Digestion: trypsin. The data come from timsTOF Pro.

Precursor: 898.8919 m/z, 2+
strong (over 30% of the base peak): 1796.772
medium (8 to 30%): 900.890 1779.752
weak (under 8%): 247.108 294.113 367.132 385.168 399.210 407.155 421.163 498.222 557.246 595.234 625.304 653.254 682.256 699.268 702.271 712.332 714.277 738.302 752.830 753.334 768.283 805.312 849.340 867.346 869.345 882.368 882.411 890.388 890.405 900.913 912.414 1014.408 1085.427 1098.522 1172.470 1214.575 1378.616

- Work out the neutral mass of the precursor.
  By the relation M = (m/z − 1.00728) × 2, M is 1795.769 Da.

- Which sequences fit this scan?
  EYQYDSVEASPESHR
P(correct): 99%

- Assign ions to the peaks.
  399.21 = y3; 625.30 = y5; 712.33 = y6; 912.41 = y8; 1098.52 = y10; 752.83 = y13++; 421.16 = b3; 699.27 = b5; 1014.41 = b8; 1085.43 = b9; 1172.47 = b10; 768.28 = b6-H2O; 867.35 = b7-H2O; 890.39 = p-NH3++; 1796.77 = p; 385.17 = internal EASP; 407.16 = internal QYD; 753.33 = y13++ M+1

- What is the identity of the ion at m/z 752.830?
  The ion observed at m/z 752.830 is y13++. It represents the last 13 residues (QYDSVEASPESHR), charge 2+.

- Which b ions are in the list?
  b3, b5, b8, b9 and b10.

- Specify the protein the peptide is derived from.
  Molybdate transport system ATP-binding protein (SAMN05444388_10432, A0A1M5M387), residues 53 to 67.